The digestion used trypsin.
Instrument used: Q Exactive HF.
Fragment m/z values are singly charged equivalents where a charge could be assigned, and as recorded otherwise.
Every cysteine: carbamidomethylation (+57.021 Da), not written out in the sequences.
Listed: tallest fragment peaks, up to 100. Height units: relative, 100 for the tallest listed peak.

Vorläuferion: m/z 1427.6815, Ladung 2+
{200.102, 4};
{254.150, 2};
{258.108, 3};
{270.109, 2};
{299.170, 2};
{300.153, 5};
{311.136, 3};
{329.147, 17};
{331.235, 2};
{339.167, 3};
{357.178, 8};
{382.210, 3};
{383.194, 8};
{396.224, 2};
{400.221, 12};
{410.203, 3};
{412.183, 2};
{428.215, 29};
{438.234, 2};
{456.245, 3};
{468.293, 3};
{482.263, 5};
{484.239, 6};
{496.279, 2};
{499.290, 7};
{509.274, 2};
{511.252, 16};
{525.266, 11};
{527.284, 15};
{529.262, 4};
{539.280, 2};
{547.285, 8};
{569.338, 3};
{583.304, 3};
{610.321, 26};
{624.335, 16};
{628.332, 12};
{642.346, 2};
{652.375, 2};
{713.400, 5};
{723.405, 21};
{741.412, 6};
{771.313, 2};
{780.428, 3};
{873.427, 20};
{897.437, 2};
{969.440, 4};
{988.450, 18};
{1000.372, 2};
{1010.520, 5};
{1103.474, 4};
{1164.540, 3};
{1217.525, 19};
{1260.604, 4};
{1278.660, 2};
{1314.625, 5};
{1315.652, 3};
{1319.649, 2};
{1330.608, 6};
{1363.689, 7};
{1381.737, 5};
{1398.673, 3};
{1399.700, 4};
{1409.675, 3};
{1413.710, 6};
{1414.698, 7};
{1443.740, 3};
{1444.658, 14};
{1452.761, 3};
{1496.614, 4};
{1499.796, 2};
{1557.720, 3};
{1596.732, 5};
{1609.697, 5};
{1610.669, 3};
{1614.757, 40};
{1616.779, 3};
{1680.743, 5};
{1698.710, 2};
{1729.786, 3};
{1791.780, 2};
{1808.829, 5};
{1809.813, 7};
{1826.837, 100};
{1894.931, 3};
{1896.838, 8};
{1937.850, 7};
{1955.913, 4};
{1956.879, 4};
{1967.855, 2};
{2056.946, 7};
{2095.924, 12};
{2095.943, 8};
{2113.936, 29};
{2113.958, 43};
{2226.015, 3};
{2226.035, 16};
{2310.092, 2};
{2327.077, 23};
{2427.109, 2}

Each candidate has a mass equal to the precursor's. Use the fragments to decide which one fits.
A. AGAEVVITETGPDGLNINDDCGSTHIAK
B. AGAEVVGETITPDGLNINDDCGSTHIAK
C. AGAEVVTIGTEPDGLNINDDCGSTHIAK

Option C: AGAEVVTIGTEPDGLNINDDCGSTHIAK. b and y ions matched: 22 for A, 20 for B and 25 for C.

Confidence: secure
Peak assignments: 200.102 -> b3 | 258.108 -> internal GAE | 270.109 -> internal PDG | 311.136 -> b4-H2O | 329.147 -> b4 | 331.235 -> y3 | 357.178 -> internal GAEV | 383.194 -> internal PDGL | 400.221 -> a5 | 410.203 -> b5-H2O | 428.215 -> b5 | 468.293 -> y4 | 499.290 -> a6 | 509.274 -> b6-H2O | 527.284 -> b6 | 569.338 -> y5 | 610.321 -> b7-H2O | 628.332 -> b7 | 713.400 -> y7 | 723.405 -> b8-H2O | 741.412 -> b8 | 780.428 -> b9-H2O | 873.427 -> y8 | 969.440 -> y18-H2O^2+ | 988.450 -> y9 | 1010.520 -> b11-H2O | 1103.474 -> y10 | 1164.540 -> y22^2+ | 1217.525 -> y11 | 1330.608 -> y12 | 1444.658 -> y13 | 1557.720 -> y14 | 1596.732 -> y15-H2O | 1614.757 -> y15 | 1729.786 -> y16 | 1808.829 -> y17-H2O | 1809.813 -> y17-NH3 | 1826.837 -> y17 | 1937.850 -> y18-H2O | 1955.913 -> y18 | 2056.946 -> y19 | 2095.943 -> y20-H2O | 2113.936 -> y20 | 2310.092 -> y22-H2O | 2427.109 -> y23